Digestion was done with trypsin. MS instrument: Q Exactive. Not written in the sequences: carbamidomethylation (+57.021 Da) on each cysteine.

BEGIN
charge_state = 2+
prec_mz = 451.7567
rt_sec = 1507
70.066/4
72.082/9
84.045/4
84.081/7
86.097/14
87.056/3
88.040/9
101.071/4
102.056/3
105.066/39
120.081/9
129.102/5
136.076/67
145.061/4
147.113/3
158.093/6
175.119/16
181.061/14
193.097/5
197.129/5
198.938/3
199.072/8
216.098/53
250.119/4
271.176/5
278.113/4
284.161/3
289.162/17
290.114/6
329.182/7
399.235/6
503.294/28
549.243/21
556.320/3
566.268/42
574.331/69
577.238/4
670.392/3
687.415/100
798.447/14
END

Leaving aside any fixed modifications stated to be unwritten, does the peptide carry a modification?
None to report.

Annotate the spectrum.
175.119 [y1 +R] | 503.294 [y4 +SQI] | 574.331 [y5 +A] | 687.415 [y6 +L] | 216.098 [b2 +SQ] | 329.182 [b3 +L] | 158.093 [y1-NH3] | 271.176 [y2-NH3] | 399.235 [y3-NH3] | 556.320 [y5-H2O] | 670.392 [y6-NH3] | 798.447 [y7-NH3] | 199.072 [b2-NH3] | 84.045 [Q-NH3 immonium] | 86.097 [L/I immonium] | 101.071 [Q immonium]

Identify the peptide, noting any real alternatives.
SQLASQIR
Estimated probability: 99%
Not ruled out: n/a